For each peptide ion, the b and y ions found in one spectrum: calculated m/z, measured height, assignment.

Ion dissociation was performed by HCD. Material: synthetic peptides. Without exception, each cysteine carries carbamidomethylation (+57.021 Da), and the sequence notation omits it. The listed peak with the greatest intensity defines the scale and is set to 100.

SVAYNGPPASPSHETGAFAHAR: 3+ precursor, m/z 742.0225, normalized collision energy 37
1535.735 | 23 "y15"
1438.682 | 14 "y14"
1367.645 | 23 "y13"
1280.613 | 78 "y12"
1183.560 | 16 "y11"
1096.528 | 12 "y10"
959.469 | 38 "y9"
902.430 | 13 "y18^2+"
845.408 | 45 "y17^2+"
830.427 | 47 "y8"
816.898 | 100 "y16^2+"
768.371 | 54 "y15^2+"
729.379 | 28 "y7"
719.845 | 5 "y14^2+"
684.326 | 28 "y13^2+"
640.810 | 33 "y12^2+"
601.320 | 5 "y5"
592.284 | 5 "y11^2+"
592.273 | 5 "b6"
548.768 | 21 "y10^2+"
454.252 | 6 "y4"
421.208 | 3 "b4"
383.215 | 12 "y3"
258.145 | 54 "b3"
246.156 | 6 "y2"
187.108 | 86 "b2"
175.119 | 18 "y1"

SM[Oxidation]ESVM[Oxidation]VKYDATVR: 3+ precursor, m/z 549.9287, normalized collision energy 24
852.457 | 2 "y7"
796.322 | 1 "b7"
780.873 | 3 "y13^2+"
724.362 | 10 "y6"
707.356 | 100 "y12^2+"
697.253 | 1 "b6"
642.834 | 29 "y11^2+"
601.757 | 1 "b10^2+"
599.318 | 10 "y10^2+"
561.299 | 4 "y5"
549.784 | 34 "y9^2+"
476.267 | 2 "y8^2+"
451.149 | 1 "b4"
446.272 | 3 "y4"
426.732 | 3 "y7^2+"
364.117 | 6 "b3"
362.685 | 1 "y6^2+"
235.075 | 21 "b2"
175.119 | 3 "y1"

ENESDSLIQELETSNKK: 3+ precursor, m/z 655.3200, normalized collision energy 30
1189.642 | 29 "y10"
1076.558 | 78 "y9"
948.500 | 57 "y8"
917.955 | 3 "y16^2+"
860.934 | 38 "y15^2+"
819.457 | 54 "y7"
796.412 | 100 "y14^2+"
775.310 | 7 "b7"
752.896 | 69 "y13^2+"
706.373 | 47 "y6"
695.383 | 77 "y12^2+"
651.867 | 26 "y11^2+"
595.325 | 62 "y10^2+"
577.330 | 43 "y5"
538.783 | 27 "y9^2+"
476.283 | 18 "y4"
474.753 | 6 "y8^2+"
410.232 | 8 "y7^2+"
389.251 | 10 "y3"
373.135 | 10 "b3"
275.208 | 9 "y2"
244.093 | 27 "b2"
147.113 | 15 "y1"

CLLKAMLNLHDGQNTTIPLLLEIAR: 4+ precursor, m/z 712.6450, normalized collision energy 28
1067.561 | 5 "b19^2+"
1037.672 | 4 "y9"
962.493 | 21 "b17^2+"
924.588 | 100 "y8"
905.951 | 30 "b16^2+"
855.427 | 8 "b15^2+"
830.463 | 2 "b7"
830.447 | 2 "b22^3+"
827.535 | 10 "y7"
804.903 | 12 "b14^2+"
747.881 | 8 "b13^2+"
714.451 | 26 "y6"
601.367 | 23 "y5"
570.620 | 3 "b15^3+"
536.938 | 3 "b14^3+"
519.340 | 3 "y9^2+"
488.283 | 15 "y4"
462.797 | 78 "y8^2+"
387.206 | 4 "b3"
359.240 | 6 "y3"
274.122 | 4 "b2"
246.156 | 2 "y2"
175.119 | 3 "y1"

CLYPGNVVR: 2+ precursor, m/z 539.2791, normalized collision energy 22
917.520 | 1 "y8"
903.439 | 1 "b8"
804.436 | 47 "y7"
705.302 | 1 "b6"
641.373 | 100 "y6"
591.260 | 1 "b5"
544.320 | 3 "y5"
534.238 | 1 "b4"
487.299 | 1 "y4"
459.264 | 1 "y8^2+"
437.185 | 43 "b3"
402.722 | 13 "y7^2+"
373.256 | 1 "y3"
321.190 | 6 "y6^2+"
274.187 | 2 "y2"
274.122 | 61 "b2"
175.119 | 2 "y1"

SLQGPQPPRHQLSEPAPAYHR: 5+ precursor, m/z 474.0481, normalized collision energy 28
1027.496 | 2 "y9"
946.492 | 2 "b18^2+"
878.456 | 3 "y15^2+"
829.929 | 2 "y14^2+"
811.421 | 13 "y7"
778.402 | 2 "b14^2+"
714.368 | 5 "y6"
661.010 | 2 "y17^3+"
643.331 | 98 "y5"
634.823 | 3 "y11^2+"
613.823 | 4 "b11^2+"
585.973 | 30 "y15^3+"
553.622 | 2 "y14^3+"
549.794 | 2 "b10^2+"
546.278 | 26 "y4"
514.251 | 2 "y9^2+"
475.241 | 25 "y3"
406.214 | 16 "y7^2+"
386.203 | 2 "b4"
357.688 | 2 "y6^2+"
329.182 | 5 "b3"
322.169 | 100 "y5^2+"
312.178 | 5 "y2"
238.124 | 2 "y3^2+"
201.123 | 28 "b2"
175.119 | 7 "y1"
156.593 | 1 "y2^2+"

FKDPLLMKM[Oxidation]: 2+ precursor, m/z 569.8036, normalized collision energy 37
991.531 | 3 "y8"
863.437 | 17 "y7"
845.459 | 7 "b7"
748.410 | 74 "y6"
714.419 | 5 "b6"
651.357 | 12 "y5"
601.334 | 5 "b5"
538.273 | 34 "y4"
496.269 | 4 "y8^2+"
488.250 | 3 "b4"
425.189 | 66 "y3"
391.198 | 79 "b3"
374.708 | 6 "y6^2+"
294.148 | 100 "y2"
276.171 | 50 "b2"
166.053 | 55 "y1"

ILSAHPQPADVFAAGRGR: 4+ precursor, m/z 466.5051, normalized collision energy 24
747.415 | 1 "b7"
739.884 | 1 "y14^2+"
671.355 | 21 "y13^2+"
622.828 | 1 "y12^2+"
583.976 | 58 "y17^3+"
565.304 | 1 "b11^2+"
558.799 | 9 "y11^2+"
546.282 | 100 "y16^3+"
522.303 | 1 "b5"
517.271 | 2 "y15^3+"
510.273 | 1 "y10^2+"
493.592 | 7 "y14^3+"
474.754 | 2 "y9^2+"
447.906 | 7 "y13^3+"
417.241 | 3 "y8^2+"
374.211 | 1 "b7^2+"
372.868 | 1 "y11^3+"
367.706 | 1 "y7^2+"
314.207 | 1 "b3"
227.175 | 8 "b2"
175.119 | 1 "y1"

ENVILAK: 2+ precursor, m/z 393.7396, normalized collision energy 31
657.429 | 13 "y6"
444.318 | 75 "y4"
331.234 | 52 "y3"
244.093 | 18 "b2"
218.150 | 100 "y2"
147.113 | 91 "y1"